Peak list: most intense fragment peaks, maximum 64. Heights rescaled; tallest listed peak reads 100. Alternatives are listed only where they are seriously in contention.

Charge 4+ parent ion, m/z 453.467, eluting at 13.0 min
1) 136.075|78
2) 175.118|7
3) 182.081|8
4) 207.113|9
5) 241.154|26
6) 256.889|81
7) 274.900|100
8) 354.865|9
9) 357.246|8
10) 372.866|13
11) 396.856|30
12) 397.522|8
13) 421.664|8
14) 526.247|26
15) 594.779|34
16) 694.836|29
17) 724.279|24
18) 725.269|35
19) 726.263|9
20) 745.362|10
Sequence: FSSTSIHGDREQYQR [very likely, 90%]
Calculated mass: 1809.8394 Da; Matched intensity: 40%; Backbone bonds with an ion: 5 of 14; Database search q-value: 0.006
Interpreted peaks: imm(Y) = 136.08; y(9)²⁺ = 594.78; y(9)³⁺ = 396.86; y(11)²⁺ = 694.84; y(8)²⁺ = 526.25; y(12)²⁺ = 745.36; a(2) = 207.11; y(1) = 175.12

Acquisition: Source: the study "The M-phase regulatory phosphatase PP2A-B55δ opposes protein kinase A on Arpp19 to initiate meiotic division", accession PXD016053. The analysed material came from Xenopus laevis. Proteins trypsin-digested overnight, desalted on ZipTip C18; nanoLC (50 cm PepMap C18, 98 min gradient) on Q Exactive Plus, full scan 70,000 resolution, HCD Top20 data-dependent MS/MS. Digest: trypsin. Run on Q Exactive Plus.